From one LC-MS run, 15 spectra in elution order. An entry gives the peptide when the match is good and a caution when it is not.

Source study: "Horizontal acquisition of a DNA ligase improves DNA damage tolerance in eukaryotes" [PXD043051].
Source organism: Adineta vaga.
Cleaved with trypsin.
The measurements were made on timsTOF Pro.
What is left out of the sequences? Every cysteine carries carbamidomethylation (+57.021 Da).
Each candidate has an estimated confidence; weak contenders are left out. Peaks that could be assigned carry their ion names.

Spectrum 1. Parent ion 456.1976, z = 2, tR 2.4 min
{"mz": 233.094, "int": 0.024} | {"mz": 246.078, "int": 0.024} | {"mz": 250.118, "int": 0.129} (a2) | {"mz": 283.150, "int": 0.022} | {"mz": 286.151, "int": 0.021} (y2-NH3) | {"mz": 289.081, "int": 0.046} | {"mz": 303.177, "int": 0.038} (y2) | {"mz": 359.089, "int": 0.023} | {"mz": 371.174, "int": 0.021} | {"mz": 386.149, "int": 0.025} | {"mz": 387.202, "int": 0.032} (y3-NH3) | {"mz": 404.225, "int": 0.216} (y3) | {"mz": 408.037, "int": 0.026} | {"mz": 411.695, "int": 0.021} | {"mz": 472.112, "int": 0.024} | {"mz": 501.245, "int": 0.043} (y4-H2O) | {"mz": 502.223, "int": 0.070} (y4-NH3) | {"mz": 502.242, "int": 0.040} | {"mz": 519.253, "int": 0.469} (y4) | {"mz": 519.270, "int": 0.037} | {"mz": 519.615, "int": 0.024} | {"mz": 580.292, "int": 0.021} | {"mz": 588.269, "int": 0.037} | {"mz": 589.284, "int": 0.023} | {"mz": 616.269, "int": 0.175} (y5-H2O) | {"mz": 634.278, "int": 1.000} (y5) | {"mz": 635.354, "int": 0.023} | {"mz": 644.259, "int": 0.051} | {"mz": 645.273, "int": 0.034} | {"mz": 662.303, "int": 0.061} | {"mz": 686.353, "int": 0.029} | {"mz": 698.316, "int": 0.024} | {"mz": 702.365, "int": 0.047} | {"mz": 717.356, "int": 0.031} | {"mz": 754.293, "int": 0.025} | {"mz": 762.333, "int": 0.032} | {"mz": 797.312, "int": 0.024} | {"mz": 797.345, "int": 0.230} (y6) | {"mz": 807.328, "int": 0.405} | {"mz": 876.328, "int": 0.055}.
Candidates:
1. NYDDTQR, firm

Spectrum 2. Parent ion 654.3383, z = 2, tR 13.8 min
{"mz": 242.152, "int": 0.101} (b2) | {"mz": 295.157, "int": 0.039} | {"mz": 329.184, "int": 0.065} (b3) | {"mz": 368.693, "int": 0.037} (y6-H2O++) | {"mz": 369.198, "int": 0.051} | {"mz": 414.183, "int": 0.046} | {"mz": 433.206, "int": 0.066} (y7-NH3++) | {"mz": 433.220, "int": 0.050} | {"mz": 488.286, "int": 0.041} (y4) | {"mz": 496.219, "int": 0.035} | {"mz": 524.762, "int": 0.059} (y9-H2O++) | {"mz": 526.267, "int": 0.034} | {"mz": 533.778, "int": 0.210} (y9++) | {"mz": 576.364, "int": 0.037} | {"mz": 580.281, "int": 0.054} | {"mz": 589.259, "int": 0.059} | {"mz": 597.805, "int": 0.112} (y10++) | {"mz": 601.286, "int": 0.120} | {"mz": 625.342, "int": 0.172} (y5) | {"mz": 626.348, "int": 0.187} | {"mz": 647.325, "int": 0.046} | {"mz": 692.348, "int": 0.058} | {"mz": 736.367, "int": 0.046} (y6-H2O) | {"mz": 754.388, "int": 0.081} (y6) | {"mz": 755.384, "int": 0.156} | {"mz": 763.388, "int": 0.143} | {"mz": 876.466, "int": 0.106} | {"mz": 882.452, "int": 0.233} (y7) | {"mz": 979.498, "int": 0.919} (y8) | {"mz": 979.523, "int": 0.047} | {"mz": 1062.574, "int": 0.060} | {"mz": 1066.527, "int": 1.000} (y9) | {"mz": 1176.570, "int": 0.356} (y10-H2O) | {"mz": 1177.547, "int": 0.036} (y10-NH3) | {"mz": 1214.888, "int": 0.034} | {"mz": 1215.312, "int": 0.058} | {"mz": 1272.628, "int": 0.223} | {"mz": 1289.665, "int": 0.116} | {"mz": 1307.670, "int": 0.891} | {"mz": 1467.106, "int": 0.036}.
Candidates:
1. IQSPQEHEALR, firm

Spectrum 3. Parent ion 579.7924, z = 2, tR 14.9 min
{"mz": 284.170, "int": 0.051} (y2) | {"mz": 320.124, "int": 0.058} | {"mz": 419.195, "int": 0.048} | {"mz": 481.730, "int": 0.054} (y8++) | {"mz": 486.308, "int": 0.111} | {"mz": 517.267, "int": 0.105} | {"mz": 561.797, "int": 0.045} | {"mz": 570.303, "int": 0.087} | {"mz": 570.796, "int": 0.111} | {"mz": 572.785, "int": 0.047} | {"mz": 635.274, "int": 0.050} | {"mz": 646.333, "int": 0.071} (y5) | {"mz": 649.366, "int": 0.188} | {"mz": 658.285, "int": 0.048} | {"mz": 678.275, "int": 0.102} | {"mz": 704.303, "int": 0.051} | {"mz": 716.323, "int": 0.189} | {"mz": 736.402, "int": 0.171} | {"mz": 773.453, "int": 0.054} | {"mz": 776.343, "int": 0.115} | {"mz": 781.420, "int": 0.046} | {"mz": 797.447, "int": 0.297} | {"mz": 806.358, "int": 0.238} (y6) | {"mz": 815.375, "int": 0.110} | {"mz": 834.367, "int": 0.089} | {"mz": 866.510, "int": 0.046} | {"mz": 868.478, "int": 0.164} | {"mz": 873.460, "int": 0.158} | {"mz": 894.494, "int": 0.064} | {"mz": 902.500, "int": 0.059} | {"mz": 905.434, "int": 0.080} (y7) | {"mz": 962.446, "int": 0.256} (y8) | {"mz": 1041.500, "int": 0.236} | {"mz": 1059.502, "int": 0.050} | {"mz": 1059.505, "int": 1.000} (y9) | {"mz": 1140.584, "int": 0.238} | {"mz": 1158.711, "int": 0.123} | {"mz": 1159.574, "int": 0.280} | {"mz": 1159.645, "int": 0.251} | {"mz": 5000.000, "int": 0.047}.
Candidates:
1. VPGVCQYAHK, firm

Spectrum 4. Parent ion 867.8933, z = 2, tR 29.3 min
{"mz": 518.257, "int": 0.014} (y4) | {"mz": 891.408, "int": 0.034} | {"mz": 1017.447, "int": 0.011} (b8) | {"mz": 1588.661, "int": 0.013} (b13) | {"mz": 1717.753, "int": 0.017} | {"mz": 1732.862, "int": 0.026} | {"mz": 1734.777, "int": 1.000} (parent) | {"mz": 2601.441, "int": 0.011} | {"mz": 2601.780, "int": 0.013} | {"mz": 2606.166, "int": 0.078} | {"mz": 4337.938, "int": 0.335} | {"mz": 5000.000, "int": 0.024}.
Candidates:
1. LMEEGRWDEANQEK, tentative

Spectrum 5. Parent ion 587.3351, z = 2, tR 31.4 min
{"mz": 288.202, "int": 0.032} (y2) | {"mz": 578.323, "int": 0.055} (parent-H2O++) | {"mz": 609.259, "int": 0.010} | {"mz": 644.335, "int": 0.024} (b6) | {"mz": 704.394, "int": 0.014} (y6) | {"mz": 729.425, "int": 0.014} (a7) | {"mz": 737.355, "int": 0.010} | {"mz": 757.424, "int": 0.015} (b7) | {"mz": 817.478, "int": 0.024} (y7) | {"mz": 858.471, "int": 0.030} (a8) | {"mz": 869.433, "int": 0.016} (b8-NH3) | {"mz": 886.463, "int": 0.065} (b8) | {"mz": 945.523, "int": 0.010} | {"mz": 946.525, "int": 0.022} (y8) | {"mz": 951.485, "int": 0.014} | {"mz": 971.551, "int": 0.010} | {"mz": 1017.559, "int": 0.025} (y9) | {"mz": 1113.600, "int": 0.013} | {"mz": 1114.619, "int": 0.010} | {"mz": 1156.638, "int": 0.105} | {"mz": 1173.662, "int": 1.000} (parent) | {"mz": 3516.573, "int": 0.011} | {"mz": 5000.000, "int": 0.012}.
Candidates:
1. RAELSSLELR, firm

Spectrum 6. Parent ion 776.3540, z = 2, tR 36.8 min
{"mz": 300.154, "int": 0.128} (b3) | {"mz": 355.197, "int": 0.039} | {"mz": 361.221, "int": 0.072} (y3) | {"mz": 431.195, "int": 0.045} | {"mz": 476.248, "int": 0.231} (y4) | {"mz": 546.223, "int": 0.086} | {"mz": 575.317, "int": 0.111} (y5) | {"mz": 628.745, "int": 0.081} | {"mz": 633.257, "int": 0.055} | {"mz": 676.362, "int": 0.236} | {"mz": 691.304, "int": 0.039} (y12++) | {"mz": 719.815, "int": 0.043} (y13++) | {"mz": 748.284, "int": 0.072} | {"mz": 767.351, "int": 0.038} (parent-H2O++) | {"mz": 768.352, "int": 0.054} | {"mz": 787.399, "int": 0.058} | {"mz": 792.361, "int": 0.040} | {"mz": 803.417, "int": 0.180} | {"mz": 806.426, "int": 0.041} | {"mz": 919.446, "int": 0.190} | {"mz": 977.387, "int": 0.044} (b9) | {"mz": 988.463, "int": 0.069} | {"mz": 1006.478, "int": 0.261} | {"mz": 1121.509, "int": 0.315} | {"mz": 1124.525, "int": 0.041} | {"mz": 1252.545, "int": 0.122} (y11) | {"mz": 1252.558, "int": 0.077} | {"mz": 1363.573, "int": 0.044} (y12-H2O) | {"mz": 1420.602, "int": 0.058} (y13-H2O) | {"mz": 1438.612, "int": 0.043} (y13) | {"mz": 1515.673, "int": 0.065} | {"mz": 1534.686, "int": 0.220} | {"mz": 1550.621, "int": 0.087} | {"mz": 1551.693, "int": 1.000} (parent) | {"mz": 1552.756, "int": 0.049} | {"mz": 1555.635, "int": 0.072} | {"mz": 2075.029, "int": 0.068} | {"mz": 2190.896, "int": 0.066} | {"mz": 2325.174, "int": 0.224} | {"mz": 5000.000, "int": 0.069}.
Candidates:
1. LGEM[+15.9949]DSEQAVDSVR, good

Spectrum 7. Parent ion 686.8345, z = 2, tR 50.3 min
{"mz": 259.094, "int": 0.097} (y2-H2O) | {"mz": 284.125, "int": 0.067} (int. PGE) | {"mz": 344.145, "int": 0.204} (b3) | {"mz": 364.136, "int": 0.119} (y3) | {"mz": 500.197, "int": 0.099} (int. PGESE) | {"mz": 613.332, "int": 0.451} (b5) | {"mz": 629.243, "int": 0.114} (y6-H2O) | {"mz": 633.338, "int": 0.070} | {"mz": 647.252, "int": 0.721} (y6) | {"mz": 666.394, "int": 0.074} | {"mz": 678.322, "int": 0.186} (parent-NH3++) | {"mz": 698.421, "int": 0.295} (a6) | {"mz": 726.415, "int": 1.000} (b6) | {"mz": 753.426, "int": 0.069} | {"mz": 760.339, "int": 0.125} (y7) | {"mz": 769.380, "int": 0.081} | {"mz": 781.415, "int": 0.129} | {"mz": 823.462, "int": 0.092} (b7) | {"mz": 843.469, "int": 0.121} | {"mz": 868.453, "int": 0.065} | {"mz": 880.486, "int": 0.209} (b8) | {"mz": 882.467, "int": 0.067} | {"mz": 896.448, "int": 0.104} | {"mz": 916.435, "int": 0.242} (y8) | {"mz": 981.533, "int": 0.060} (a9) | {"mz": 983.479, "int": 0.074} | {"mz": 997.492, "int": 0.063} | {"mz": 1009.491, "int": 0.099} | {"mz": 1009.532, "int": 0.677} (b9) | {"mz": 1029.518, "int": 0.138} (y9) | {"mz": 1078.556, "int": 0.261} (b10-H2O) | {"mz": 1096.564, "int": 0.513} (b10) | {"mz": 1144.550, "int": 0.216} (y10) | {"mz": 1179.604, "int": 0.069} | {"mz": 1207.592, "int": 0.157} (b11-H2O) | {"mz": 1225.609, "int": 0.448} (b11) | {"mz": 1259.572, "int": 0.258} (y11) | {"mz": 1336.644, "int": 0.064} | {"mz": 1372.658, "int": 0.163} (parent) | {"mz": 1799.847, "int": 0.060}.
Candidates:
1. IDDIRLPGESEE, firm

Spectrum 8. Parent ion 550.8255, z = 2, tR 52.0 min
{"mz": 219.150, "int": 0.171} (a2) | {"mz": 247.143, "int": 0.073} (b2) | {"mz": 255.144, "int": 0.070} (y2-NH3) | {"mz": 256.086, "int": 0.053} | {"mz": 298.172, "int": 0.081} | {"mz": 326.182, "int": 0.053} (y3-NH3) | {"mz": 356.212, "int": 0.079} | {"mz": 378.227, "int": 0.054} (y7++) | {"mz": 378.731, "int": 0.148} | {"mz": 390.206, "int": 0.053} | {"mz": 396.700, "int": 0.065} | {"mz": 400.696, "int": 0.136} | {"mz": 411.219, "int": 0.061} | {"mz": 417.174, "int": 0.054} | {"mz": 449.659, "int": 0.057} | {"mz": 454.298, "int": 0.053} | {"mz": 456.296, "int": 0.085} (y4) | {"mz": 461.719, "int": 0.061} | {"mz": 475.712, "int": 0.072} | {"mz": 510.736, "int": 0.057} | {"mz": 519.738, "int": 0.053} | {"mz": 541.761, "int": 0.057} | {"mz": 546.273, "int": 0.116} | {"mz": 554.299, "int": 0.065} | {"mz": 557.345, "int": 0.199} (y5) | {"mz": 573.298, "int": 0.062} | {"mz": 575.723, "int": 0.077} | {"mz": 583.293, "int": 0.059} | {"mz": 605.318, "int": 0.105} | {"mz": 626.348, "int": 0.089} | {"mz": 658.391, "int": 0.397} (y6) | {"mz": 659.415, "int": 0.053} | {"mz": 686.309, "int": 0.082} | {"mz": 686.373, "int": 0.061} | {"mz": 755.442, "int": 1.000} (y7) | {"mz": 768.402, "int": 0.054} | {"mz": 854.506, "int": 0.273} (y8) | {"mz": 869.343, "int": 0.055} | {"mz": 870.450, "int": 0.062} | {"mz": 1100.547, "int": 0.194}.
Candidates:
1. FVVPTTIAPR, good

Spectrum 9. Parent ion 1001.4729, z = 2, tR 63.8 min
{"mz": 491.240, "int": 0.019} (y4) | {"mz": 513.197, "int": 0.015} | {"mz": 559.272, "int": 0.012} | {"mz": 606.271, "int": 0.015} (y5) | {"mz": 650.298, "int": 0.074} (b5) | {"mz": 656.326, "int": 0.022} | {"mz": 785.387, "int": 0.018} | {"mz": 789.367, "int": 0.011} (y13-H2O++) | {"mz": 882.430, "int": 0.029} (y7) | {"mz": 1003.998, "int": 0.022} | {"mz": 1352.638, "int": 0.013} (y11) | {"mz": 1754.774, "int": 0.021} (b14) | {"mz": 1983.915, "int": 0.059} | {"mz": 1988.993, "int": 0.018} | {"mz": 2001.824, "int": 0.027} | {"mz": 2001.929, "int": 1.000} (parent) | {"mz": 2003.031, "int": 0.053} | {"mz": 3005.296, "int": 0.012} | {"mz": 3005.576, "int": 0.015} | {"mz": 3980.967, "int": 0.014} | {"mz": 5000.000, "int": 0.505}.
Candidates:
1. KFMQDPMEIYIDNETK, good

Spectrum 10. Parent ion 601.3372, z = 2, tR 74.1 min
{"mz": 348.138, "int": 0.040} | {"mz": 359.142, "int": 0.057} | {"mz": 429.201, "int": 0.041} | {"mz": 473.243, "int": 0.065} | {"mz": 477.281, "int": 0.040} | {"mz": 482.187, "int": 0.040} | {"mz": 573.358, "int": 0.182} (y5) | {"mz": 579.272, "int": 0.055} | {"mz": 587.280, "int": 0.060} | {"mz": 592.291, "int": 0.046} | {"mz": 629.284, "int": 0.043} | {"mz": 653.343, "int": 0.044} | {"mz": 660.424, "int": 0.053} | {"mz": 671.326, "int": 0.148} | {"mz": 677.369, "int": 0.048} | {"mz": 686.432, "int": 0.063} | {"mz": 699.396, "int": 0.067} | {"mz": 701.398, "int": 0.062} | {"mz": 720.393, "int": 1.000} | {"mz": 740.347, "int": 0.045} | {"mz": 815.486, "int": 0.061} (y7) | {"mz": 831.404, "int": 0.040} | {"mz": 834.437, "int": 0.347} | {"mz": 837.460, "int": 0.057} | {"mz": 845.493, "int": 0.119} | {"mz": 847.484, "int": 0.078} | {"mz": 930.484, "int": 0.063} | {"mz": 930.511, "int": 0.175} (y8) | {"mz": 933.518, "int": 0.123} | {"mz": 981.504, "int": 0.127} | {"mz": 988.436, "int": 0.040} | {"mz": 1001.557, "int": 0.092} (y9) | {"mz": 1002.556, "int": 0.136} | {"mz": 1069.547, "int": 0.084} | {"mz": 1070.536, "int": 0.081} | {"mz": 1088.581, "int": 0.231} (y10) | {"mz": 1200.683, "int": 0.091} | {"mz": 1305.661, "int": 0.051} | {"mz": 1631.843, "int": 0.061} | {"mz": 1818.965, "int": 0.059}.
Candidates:
1. LSADELIEAIK, firm

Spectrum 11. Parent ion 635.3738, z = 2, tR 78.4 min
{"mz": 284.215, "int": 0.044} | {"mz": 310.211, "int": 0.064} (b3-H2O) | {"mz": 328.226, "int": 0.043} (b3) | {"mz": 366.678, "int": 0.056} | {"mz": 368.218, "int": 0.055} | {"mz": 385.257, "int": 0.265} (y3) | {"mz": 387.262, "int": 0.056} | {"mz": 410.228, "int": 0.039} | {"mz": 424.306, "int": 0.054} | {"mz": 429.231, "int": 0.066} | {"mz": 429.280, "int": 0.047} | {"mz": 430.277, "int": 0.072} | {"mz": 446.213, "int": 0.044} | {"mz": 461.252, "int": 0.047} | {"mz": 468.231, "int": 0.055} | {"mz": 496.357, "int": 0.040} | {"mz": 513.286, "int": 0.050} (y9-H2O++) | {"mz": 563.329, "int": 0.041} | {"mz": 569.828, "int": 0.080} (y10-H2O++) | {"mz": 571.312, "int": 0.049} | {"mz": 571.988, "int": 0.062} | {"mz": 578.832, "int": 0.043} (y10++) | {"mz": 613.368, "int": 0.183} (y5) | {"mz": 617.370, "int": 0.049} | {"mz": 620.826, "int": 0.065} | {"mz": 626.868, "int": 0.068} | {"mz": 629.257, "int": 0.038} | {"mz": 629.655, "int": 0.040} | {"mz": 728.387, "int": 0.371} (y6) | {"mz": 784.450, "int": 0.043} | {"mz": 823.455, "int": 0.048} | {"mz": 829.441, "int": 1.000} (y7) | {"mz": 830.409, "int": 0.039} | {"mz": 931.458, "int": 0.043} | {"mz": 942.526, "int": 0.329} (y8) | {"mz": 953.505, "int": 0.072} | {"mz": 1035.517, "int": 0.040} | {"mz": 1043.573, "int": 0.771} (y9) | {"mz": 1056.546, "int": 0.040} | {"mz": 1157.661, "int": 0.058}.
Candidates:
1. LLTITDLDPIR, firm

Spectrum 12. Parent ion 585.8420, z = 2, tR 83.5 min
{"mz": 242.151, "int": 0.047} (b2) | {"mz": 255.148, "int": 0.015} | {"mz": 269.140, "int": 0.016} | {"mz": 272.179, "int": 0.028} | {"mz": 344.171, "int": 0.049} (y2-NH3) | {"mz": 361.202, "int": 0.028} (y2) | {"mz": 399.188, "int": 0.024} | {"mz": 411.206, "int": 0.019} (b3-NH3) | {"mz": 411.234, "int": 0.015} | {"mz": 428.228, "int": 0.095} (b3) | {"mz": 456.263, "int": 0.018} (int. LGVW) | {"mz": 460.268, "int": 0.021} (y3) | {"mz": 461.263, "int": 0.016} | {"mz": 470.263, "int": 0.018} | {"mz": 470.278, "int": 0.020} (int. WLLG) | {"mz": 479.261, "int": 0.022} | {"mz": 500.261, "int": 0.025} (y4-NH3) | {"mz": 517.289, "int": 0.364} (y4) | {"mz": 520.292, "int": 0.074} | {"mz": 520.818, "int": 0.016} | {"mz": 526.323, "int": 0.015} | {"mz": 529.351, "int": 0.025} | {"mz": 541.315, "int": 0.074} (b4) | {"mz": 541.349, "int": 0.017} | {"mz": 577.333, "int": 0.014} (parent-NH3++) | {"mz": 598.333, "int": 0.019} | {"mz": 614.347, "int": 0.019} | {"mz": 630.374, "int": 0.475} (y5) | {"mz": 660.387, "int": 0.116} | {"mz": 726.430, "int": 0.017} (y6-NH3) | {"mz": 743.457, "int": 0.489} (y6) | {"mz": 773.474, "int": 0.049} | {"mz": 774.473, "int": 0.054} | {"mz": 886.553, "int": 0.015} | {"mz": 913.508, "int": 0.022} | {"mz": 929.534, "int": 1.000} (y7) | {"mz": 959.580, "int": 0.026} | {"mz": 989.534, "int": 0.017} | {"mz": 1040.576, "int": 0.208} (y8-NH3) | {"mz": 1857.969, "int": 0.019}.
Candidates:
1. LQWLLGVWR, tentative
2. IQWLLGVWR, tentative

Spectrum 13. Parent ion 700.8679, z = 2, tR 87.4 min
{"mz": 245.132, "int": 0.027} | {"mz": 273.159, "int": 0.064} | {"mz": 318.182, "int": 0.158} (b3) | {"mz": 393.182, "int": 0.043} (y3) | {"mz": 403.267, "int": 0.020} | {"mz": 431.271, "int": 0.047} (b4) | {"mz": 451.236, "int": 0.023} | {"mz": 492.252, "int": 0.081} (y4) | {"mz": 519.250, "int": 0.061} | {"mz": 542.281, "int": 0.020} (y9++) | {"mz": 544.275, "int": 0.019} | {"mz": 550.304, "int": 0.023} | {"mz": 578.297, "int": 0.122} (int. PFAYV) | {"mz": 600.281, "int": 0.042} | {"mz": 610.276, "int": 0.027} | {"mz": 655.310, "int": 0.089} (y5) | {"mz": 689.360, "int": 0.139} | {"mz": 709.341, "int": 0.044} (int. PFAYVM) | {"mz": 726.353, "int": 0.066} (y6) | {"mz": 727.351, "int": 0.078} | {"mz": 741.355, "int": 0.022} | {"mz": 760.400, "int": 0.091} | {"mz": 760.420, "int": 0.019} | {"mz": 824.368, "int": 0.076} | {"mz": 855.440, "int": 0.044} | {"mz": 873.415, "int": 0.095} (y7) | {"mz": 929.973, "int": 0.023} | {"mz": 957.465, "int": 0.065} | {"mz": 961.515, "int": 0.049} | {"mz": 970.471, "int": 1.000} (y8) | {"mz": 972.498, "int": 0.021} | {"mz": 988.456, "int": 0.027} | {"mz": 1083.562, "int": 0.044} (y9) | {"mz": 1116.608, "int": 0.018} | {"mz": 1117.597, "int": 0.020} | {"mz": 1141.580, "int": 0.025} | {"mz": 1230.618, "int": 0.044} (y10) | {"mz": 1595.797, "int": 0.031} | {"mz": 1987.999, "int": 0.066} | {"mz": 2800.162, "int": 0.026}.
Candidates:
1. VAFLPFAYVMDK, firm

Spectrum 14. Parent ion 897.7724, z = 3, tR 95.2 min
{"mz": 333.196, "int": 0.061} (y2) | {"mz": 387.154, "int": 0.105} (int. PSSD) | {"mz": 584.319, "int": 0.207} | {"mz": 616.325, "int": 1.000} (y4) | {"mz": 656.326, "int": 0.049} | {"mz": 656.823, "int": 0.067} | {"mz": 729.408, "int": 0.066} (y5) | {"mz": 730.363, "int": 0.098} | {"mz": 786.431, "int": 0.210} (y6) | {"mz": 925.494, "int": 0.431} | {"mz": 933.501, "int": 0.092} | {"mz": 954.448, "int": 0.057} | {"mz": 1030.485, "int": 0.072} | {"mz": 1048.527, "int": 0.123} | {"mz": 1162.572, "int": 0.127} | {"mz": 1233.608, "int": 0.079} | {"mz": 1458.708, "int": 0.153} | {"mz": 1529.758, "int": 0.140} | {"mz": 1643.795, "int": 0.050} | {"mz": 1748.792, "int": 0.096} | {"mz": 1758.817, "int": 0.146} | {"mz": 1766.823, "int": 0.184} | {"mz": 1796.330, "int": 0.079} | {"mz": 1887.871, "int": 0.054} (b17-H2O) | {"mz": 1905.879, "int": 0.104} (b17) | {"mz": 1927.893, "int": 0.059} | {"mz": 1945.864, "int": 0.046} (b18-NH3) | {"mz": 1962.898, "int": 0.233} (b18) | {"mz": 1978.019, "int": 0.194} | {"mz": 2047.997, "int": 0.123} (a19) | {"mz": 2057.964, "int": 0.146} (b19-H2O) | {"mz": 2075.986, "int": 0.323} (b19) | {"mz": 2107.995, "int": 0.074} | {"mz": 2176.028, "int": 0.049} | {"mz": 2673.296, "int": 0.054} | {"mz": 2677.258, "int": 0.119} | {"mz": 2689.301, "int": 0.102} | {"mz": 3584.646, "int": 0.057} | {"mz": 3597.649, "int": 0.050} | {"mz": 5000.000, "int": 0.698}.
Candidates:
1. FIHVAPPFPSSDFANDYGIPWWK, tentative

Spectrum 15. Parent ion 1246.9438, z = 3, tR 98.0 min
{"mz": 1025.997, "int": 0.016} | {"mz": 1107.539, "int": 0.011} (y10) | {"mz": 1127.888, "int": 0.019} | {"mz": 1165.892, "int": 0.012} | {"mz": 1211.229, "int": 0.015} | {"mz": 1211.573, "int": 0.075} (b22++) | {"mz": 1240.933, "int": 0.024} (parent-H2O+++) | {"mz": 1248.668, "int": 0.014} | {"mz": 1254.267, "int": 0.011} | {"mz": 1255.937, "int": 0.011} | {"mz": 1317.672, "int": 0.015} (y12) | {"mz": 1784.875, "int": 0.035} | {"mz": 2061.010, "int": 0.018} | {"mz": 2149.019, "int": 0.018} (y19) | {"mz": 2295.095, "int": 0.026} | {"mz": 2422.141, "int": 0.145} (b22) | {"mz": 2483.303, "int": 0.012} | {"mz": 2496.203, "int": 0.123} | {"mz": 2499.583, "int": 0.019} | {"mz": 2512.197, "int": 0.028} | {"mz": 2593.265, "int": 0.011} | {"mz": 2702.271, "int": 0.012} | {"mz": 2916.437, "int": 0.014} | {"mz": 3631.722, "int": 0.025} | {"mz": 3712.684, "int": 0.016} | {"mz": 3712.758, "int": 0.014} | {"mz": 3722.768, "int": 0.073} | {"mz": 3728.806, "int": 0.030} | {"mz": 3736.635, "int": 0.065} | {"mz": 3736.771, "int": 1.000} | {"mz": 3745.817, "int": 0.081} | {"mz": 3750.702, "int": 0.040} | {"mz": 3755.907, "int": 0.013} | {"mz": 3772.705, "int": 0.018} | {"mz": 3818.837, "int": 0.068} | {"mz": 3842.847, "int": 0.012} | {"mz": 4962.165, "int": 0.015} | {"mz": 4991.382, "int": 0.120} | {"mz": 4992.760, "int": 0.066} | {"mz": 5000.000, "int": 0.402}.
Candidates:
1. SSYLGGDHLTFADLLGICELMQPIAAGYNLNQEK, tentative